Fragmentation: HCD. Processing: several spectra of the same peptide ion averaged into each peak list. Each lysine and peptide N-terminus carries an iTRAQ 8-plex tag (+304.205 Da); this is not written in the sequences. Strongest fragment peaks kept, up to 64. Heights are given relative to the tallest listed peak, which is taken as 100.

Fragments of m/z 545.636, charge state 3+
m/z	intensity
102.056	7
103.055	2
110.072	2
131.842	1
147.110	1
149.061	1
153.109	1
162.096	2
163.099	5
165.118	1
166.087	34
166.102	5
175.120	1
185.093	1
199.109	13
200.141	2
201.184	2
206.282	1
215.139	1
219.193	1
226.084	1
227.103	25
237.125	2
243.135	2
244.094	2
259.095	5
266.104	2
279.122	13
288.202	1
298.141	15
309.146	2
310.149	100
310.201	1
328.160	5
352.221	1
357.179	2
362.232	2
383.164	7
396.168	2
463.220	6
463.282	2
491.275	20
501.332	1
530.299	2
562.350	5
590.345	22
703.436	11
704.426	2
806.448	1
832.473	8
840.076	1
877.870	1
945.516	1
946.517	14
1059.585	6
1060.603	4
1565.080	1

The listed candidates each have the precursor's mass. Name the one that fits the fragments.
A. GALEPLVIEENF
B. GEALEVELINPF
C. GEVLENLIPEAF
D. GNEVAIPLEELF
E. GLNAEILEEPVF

Option C: GEVLENLIPEAF. b and y ions with a match: 2 for A, 3 for B, 10 for C, 2 for D and 2 for E.

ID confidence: 0.99
Fragment matches:
ion	m/z
y1	166.087
b3	590.345
b2	491.275
PEA internal	298.141
b6	946.517
b4	703.436
b5	832.473
E immonium	102.056
b7	1059.585
y4	463.220
a3	562.350
b7 isotope	1060.603
y2	237.125
b1	362.232
a2	463.282
LEN internal	357.179